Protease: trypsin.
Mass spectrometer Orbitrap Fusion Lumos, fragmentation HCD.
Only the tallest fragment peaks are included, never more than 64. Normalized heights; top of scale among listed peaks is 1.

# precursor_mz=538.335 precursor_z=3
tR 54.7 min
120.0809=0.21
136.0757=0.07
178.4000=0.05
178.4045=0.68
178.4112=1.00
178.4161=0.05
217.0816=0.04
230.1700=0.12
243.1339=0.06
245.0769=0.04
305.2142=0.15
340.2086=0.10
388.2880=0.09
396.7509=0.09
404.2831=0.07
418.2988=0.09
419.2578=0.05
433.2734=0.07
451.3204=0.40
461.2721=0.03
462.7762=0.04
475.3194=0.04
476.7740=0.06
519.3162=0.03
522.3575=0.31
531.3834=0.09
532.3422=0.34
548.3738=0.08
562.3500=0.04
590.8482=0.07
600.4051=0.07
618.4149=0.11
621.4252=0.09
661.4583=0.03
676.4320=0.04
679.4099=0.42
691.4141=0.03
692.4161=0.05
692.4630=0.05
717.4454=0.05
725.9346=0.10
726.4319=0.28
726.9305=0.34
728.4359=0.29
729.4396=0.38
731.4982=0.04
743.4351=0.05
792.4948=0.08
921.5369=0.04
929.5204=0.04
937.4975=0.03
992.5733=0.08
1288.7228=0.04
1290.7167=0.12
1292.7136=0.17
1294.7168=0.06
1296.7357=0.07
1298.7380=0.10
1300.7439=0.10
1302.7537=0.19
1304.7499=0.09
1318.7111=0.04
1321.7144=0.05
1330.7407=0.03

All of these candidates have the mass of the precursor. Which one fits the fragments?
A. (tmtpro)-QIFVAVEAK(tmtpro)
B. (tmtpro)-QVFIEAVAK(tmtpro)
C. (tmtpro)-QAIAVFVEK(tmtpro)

B. Ion types: b and y; matched: 4 for A, 10 for B and 2 for C.

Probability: 99%
Marked peaks:
m/z 451.3204: y1
m/z 522.3575: y2
m/z 621.4252: y3
m/z 692.4630: y4
m/z 433.2734: b1
m/z 532.3422: b2
m/z 679.4099: b3
m/z 792.4948: b4
m/z 921.5369: b5
m/z 992.5733: b6
m/z 120.0809: imm(F)
m/z 305.2142: tag ion